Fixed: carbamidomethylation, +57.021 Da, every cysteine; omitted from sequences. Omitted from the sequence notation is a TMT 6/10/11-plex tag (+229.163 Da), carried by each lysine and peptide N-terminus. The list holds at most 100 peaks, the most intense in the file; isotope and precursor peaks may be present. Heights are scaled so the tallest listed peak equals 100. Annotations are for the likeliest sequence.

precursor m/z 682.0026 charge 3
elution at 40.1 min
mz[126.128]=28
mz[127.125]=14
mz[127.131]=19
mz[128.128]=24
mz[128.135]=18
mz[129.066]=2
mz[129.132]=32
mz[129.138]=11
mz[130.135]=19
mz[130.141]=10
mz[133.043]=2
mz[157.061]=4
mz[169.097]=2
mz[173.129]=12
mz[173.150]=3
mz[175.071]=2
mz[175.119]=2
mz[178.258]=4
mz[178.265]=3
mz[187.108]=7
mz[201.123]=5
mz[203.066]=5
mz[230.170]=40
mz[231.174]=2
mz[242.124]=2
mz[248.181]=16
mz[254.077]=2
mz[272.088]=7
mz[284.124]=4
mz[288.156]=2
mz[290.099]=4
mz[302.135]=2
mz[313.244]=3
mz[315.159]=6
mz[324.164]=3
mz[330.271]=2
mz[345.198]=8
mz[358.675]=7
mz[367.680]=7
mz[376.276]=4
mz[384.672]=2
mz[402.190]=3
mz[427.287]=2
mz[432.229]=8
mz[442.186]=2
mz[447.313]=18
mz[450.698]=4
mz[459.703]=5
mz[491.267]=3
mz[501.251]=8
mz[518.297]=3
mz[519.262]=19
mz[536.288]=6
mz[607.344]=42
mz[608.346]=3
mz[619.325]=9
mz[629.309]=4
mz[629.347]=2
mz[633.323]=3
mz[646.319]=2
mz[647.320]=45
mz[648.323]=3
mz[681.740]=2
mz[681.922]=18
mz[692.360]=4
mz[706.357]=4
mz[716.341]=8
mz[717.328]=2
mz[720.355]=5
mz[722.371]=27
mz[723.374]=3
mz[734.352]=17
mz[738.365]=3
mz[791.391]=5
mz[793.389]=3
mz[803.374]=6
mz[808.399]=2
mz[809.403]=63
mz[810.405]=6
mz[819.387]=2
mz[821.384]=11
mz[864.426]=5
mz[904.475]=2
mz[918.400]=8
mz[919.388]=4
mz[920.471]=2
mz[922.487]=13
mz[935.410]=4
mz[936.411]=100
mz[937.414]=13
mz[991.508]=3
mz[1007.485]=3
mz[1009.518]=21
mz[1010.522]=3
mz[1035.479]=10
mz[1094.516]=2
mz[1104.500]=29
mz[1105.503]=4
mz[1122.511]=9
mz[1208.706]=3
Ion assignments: y2 at 447.313, y3 at 607.344, y4 at 722.371, y5 at 809.403, y6 at 922.487, y7 at 1009.518, b1 at 345.198, b2 at 432.229, b3 at 519.262, b4 at 647.320, b5 at 734.352, b6 at 821.384, b7 at 936.411, b8 at 1035.479, b9 at 1122.511, y5-H2O at 791.391, y6-H2O at 904.475, y7-H2O at 991.508, b3-H2O at 501.251, b4-H2O at 629.309, b5-H2O at 716.341, b5-NH3 at 717.328, b6-H2O at 803.374, b7-H2O at 918.400, b7-NH3 at 919.388, b9-H2O at 1104.500, a3 at 491.267, a4 at 619.325, a5 at 706.357, a6 at 793.389, a8 at 1007.485, a9 at 1094.516, int SS-H2O at 157.061, int VS-H2O at 169.097, int SL-CO at 173.129, int SS at 175.071, int VS at 187.108, int SL at 201.123, int SD at 203.066, int SSD-H2O at 272.088, int SDV-H2O at 284.124, int SLS at 288.156, int SSD at 290.099, int SDV at 302.135, int CK at 518.297, int DCK at 633.323, int SDCK at 720.355, Imm-C(cam) at 133.043, whole tag at 230.170, reporter ion at 126.128, reporter ion at 127.125, reporter ion at 127.131, reporter ion at 128.128, reporter ion at 128.135, reporter ion at 129.132, reporter ion at 129.138, reporter ion at 130.135, reporter ion at 130.141, whole tag 13C at 231.174, y3 13C at 608.346, b4 13C at 648.323, y4 13C at 723.374, y5 13C at 810.405, b7 13C at 937.414, y7 13C at 1010.522, b9-H2O 13C at 1105.503
Peptide matches:
  DSSQSSDVSLSDCKA 99%
Elemental formula: C76[13C]8H140N20[15N]2O34S
Monoisotopic mass: 2042.9832 Da
Precursor mass error: +1.3 ppm
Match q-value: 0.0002
Order taken from the database: K14-A15

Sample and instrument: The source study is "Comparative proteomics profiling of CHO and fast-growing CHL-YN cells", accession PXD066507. Sample organism: Cricetulus griseus. RIPA lysis, DTT/iodoacetamide, SP3 cleanup, on-bead trypsin digestion, TMT10plex labelling, pooling, basic reversed-phase fractionation into 24 fractions; nanoLC C18 90 min gradient, Orbitrap Fusion Lumos, data-dependent top-15 HCD MS2. Sample details: tmt channels: CHO-K1-IgG cells, CHL-YN-IgG cells, lung tissue (triplicates); fraction: 12. Digestion: trypsin. Peptides were fragmented with HCD and the spectra were recorded on Orbitrap Fusion Lumos.